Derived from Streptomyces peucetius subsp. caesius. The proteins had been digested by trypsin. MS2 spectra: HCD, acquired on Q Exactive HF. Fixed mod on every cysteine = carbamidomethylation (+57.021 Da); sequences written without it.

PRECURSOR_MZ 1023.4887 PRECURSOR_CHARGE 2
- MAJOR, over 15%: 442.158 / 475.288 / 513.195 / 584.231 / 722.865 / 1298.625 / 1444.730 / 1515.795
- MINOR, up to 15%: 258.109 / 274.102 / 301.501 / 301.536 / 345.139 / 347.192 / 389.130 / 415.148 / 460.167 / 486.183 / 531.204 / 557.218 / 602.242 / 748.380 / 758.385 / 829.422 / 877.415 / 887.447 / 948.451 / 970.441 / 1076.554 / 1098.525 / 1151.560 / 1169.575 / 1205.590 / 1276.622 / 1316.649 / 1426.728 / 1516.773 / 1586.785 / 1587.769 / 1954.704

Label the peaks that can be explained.
258.109 internal-DAA; 274.102 b3; 347.192 y3; 389.130 b4; 442.158 b5-18; 460.167 b5; 475.288 y4; 513.195 b6-18; 531.204 b6; 584.231 b7-18; 602.242 b7; 722.865 y14^2; 748.380 y7; 758.385 y15^2; 829.422 y17^2; 877.415 y8; 948.451 y9; 1076.554 y10; 1098.525 b12; 1205.590 y11; 1276.622 y12; 1426.728 y14-18; 1444.730 y14; 1586.785 y16

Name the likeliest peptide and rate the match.
TGDDAAAPAAEKAESADKAEK - 0.99